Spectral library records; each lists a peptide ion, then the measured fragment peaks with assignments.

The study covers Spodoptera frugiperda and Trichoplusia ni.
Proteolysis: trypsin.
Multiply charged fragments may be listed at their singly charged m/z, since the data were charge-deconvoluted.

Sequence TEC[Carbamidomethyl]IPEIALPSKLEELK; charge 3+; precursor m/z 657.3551
120.081 6
129.102 4 y(1)-H2O
133.043 5 immonium C(cam)
136.076 3
140.417 3
147.113 4 y(1)
147.889 3
171.299 3
175.120 3
183.152 3
185.092 3 int(PS)
199.108 4 int(PE-CO)
203.103 27 a(2)
215.140 4
227.103 15 int(PE)
231.098 16 b(2)
246.127 22
260.195 6 y(2)
274.188 4
287.092 4
300.120 15
301.189 6
337.116 3
340.186 13 int(IPE)
391.130 16 b(3)
411.226 18 int(PEIA)
416.128 21
455.256 4
496.309 4
515.200 20
524.308 4 int(PEIAL)
620.894 3
684.363 6
790.473 4 y(14)++
797.435 13
876.941 4
881.476 7
902.738 4
943.549 79 y(8)
945.539 4
973.549 4
1056.627 6 y(9)
1127.670 28 y(10)
1240.734 5
1466.854 100 y(13)
1467.837 6
Confidence: high

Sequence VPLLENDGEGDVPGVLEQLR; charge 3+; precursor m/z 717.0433
155.082 5 int(PG)
175.118 2 y(1)
254.151 5 int(VPG)
310.212 1 b(3)
324.226 1 int(PLL)
416.260 2 y(3)
545.306 6 y(4)
552.336 4 b(5)
658.390 15 y(5)
666.389 1 b(6)
757.456 6 y(6)
781.415 4 b(7)
814.477 20 y(7)
838.433 2 b(8)
911.531 100 y(8)
967.466 3 b(9)
1005.538 1
1121.505 3 b(11)-H2O
1139.525 33 b(11)
1238.606 2 b(12)
Confidence: high

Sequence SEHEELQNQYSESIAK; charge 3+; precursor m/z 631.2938
129.102 9 y(1)-H2O
130.086 5 y(1)-NH3
132.077 6
136.076 21 immonium Y
147.113 16 y(1)
178.232 6
217.082 5 b(2)
218.150 25 y(2)
226.083 13
243.110 11 int(QN)
244.092 4
267.107 8 int(EH)
286.103 5 int(SES-H2O)
304.115 8 int(SES)
331.236 7 y(3)
336.132 6 b(3)-H2O
340.157 6
354.141 20 b(3)
362.137 5
363.157 5 b(6)++
378.141 4 int(EHE-H2O)
396.153 7 int(EHE)
399.190 5
418.267 21 y(4)
427.190 6 b(7)++
449.168 4
455.159 5
467.180 5 int(YSES)
470.224 5
483.182 20 b(4)
484.203 9
484.712 5
502.741 7
529.301 4 y(5)-H2O
547.309 19 y(5)
562.249 4
584.235 7 a(5)
594.216 10 b(5)-H2O
602.815 12
612.227 88 b(5)
622.804 8
634.342 100 y(6)
637.286 4
697.317 26 a(6)
707.299 10 b(6)-H2O
725.311 70 b(6)
742.340 22
797.405 97 y(7)
853.371 44 b(7)
866.901 5
867.392 6
907.454 7 y(8)-H2O
908.439 18 y(8)-NH3
925.465 14 y(8)
950.385 20 b(8)-NH3
967.406 16 b(8)
1004.458 6
1022.482 15 y(9)-NH3
1039.506 27 y(9)
1078.445 10 b(9)-NH3
1095.470 10 b(9)
1095.478 7
1635.726 5
1732.778 16
Confidence: high

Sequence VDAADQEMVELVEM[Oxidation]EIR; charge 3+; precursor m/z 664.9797
129.102 17
175.119 20 y(1)
187.107 7 a(2)
197.128 5
201.124 6 int(VE-CO)
215.103 24 b(2)
215.140 4 int(EL-CO)
229.118 18 int(VE)
243.135 4 int(EL)
244.092 4 int(DQ)
258.108 12 int(QE)
273.124 8
286.141 14 b(3)
288.204 25 y(2)
312.155 4
315.128 4 int(ADQ)
324.191 6
344.161 21
347.668 4
357.179 6 b(4)
372.834 4
373.136 15 int(DQE)
417.245 8 y(3)
470.197 4
472.203 7 b(5)
500.284 15 y(4)-CH4SO
501.198 5
564.281 25 y(4)
600.263 6 b(6)
608.342 7
609.358 6
611.315 5
629.327 65 y(5)-CH4SO
630.231 5
638.320 5
693.323 100 y(5)
707.416 7
711.306 4 b(7)-H2O
728.396 45 y(6)-CH4SO
729.293 35
730.320 12
743.427 5
761.272 5
762.458 4
792.391 84 y(6)
800.456 6
820.492 7
841.485 32
860.350 51 b(8)
881.479 7
887.487 23
905.477 49 y(7)
952.506 6
959.424 14 b(9)
960.409 4
970.524 45 y(8)-CH4SO
1034.513 69 y(8)
1054.565 5
1069.593 12 y(9)-CH4SO
1088.462 27 b(10)
1113.667 54
1133.590 33 y(9)
1200.626 9 y(10)-CH4SO
1264.619 7 y(10)
Confidence: high